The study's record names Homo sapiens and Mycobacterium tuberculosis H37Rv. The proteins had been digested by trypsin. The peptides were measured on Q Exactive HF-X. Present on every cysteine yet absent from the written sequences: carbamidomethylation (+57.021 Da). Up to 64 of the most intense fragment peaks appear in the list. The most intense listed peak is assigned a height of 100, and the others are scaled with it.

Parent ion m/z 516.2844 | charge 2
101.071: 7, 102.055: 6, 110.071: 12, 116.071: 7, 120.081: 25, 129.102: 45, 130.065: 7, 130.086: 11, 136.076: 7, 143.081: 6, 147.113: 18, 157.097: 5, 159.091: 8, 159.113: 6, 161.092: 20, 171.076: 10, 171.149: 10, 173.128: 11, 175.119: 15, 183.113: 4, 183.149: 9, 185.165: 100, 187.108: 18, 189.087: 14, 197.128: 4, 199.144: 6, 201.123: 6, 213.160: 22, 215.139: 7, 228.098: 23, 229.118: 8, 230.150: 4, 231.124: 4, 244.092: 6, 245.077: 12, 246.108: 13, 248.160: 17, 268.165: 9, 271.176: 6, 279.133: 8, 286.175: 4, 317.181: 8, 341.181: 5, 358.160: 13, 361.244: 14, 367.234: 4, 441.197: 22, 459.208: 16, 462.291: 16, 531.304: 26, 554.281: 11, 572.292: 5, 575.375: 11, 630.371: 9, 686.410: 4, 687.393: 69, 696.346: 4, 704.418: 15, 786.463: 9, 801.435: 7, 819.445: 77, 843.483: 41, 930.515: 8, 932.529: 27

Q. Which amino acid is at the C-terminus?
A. R (arginine).

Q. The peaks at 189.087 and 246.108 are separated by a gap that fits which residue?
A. A gap of 57.021 fits glycine (G), residue mass 57.021.

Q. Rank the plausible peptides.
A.
1. TSGVGVGWIR, probability 99%

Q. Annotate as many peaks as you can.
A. y1 (175.12); y4 (531.30); y5 (630.37); y6 (687.39); y7 (786.46); y8 (843.48); y9 (930.52); b2 (189.09); b3 (246.11); y2-17 (271.18); b2-18 (171.08); b3-18 (228.10); a2 (161.09); imm(W) (159.09)